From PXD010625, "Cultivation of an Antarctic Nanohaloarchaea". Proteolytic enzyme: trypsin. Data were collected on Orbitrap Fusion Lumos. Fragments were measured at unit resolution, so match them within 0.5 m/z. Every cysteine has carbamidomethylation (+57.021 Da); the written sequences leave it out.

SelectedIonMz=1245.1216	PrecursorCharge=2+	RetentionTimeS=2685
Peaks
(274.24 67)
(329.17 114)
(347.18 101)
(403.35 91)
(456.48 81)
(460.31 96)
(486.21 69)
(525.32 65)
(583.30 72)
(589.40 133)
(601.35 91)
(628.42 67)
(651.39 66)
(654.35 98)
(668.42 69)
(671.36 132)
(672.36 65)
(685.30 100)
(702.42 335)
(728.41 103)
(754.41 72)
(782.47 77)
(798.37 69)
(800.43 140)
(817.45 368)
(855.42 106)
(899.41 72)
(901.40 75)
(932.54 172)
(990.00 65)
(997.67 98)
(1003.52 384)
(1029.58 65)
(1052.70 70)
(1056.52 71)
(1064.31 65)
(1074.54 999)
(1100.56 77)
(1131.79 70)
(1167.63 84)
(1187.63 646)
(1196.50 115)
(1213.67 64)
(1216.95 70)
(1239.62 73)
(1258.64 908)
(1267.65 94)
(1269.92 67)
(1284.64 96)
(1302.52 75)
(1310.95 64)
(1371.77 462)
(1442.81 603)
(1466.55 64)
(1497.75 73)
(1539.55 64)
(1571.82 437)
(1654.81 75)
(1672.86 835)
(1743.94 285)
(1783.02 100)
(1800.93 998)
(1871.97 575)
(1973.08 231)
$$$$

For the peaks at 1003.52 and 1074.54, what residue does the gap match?
For a gap of 71.02, the match is alanine (A), with residue mass 71.04.

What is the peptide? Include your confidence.
MTNLGTAGATEALAIAADDLWEVR, probability 99%

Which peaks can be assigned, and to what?
m/z 274.24: y2
m/z 329.17: b3-18
m/z 347.18: b3
m/z 403.35: y3
m/z 460.31: b4
m/z 589.40: y4
m/z 601.35: b6-17
m/z 671.36: b7-18
m/z 685.30: y5-17
m/z 702.42: y5
m/z 728.41: b8-18
m/z 800.43: b9-17 or y6-17
m/z 817.45: y6 or b9
m/z 901.40: b10-17
m/z 932.54: y7
m/z 1003.52: y8
m/z 1029.58: b11-18
m/z 1056.52: y9-18
m/z 1074.54: y9
m/z 1100.56: b12-18
m/z 1187.63: y10
m/z 1213.67: b13-18
m/z 1258.64: y11
m/z 1284.64: b14-18
m/z 1302.52: b14
m/z 1371.77: y12
m/z 1442.81: y13
m/z 1571.82: y14
m/z 1672.86: y15
m/z 1743.94: y16
m/z 1783.02: y17-18
m/z 1800.93: y17
m/z 1871.97: y18
m/z 1973.08: y19

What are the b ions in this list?
b3, b4 and b14.

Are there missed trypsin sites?
Zero missed sites.

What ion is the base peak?
You are looking at y9 at m/z 1074.54, which corresponds to the last 9 residues (AADDLWEVR), charge 1+.